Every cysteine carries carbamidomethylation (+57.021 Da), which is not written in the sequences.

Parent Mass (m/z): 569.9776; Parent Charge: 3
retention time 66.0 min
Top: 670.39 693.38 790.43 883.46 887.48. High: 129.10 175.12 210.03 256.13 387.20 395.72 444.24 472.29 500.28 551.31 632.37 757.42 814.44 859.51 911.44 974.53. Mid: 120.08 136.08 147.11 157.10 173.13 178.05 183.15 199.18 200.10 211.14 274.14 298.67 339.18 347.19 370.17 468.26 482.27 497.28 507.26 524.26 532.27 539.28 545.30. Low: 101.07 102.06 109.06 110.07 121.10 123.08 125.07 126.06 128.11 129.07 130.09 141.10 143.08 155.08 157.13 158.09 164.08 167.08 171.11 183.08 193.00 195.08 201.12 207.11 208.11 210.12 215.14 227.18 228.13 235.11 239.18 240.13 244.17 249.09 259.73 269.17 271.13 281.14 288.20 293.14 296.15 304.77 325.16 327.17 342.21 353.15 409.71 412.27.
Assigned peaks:
110.07: imm. H
136.08: imm. Y
158.09: y1-NH3
175.12: y1
256.13: b3-H2O
274.14: b3
298.67: y6++
347.19: y7++
395.72: y8++
444.24: y9++
693.38: y7
790.43: y8
887.48: y9
974.53: y10
Assignment: SSVLLAYSPPPHAAAAR
Reliability: 90%
Could also be: none found
Modifications: none
Chemical formula: C77H122N22O22
Error: +0.3 ppm
Intensity explained: 40%
Source protein: Uncharacterized protein (CHLRE_08g358552v5, A0A2K3DG91)
Position in protein: 321-337
Order not fixed by the main ion series: S1-V3, L4-Y7, H12-A16

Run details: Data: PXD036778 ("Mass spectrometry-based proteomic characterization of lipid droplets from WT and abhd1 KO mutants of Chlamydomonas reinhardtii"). The sample analysed here came from Chlamydomonas reinhardtii. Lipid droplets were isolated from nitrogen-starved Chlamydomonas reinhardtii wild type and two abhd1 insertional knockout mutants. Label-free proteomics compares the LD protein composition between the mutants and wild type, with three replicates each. Experimental condition: material: isolated lipid droplets; treatment: nitrogen starvation; genotype: abhd1-2 knockout. Digestion protease: trypsin. The experiment used Q Exactive HF as its mass spectrometer.